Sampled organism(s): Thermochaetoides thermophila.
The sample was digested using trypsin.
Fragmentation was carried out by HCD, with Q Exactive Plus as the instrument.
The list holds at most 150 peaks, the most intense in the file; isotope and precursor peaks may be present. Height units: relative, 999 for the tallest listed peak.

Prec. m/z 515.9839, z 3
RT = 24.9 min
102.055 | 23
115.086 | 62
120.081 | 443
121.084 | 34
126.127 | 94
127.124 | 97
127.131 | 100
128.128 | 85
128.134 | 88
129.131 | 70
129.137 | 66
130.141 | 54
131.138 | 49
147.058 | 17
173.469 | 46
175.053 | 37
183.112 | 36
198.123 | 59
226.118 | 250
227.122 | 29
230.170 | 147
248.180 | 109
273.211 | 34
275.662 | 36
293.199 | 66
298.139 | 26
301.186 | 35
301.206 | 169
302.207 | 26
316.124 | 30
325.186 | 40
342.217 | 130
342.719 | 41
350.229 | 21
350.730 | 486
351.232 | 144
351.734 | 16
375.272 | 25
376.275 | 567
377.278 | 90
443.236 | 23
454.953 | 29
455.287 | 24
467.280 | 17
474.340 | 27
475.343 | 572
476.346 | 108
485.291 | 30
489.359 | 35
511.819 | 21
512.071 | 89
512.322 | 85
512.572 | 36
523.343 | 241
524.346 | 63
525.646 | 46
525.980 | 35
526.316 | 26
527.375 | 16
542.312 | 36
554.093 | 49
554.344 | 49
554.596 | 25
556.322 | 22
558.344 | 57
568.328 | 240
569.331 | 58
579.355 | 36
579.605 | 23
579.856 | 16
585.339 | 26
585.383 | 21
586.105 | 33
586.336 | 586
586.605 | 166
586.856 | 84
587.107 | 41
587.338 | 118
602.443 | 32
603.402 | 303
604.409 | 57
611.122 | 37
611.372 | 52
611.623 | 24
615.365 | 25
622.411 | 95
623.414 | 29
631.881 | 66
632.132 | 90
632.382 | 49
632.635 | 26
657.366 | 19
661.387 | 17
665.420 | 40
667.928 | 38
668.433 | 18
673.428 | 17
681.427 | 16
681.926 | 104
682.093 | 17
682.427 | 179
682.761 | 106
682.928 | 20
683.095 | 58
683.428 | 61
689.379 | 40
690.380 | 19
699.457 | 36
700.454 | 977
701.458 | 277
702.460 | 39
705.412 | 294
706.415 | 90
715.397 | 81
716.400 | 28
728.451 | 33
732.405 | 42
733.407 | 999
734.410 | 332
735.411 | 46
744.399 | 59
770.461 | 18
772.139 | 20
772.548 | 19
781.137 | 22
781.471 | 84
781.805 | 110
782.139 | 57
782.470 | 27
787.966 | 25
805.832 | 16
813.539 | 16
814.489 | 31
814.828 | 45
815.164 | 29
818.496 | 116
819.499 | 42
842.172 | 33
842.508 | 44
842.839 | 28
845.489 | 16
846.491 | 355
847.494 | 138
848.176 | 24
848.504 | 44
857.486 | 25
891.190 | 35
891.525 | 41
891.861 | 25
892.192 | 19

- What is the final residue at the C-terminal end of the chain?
  K = lysine.

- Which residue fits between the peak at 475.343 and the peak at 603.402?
  The residue matching the gap of 128.059 is glutamine (Q), residue mass 128.059.

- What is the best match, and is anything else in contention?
  [+229.1629]-APSTFLPQVK[+229.1629]
Probability correct: 99%
Not ruled out: nothing close

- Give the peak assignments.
  376.275 = y1; 475.343 = y2; 603.402 = y3; 700.454 = y4; 350.730 = y4++; 813.539 = y5; 301.206 = b1; 485.291 = b3; 586.336 = b4; 733.407 = b5; 846.491 = b6; 342.217 = y4-NH3++; 467.280 = b3-H2O; 568.328 = b4-H2O; 715.397 = b5-H2O; 273.211 = a1; 558.344 = a4; 705.412 = a5; 818.496 = a6; 198.123 = internal PQ-CO; 226.118 = internal PQ; 325.186 = internal PQV; 120.081 = F immonium; 230.170 = cleaved tag; 126.127 = reporter ion; 127.124 = reporter ion; 127.131 = reporter ion; 128.128 = reporter ion; 128.134 = reporter ion; 129.131 = reporter ion; 129.137 = reporter ion; 130.141 = reporter ion; 131.138 = reporter ion; 121.084 = F immonium isotope; 227.122 = internal PQ isotope; 302.207 = b1 isotope; 342.719 = y4-NH3++ isotope; 351.232 = y4++ isotope; 351.734 = y4++ 2nd isotope; 377.278 = y1 isotope; 476.346 = y2 isotope; 569.331 = b4-H2O isotope; 604.409 = y3 isotope; 701.458 = y4 isotope; 702.460 = y4 2nd isotope; 706.415 = a5 isotope; 716.400 = b5-H2O isotope; 734.410 = b5 isotope; 735.411 = b5 2nd isotope; 819.499 = a6 isotope; 847.494 = b6 isotope; 848.504 = b6 2nd isotope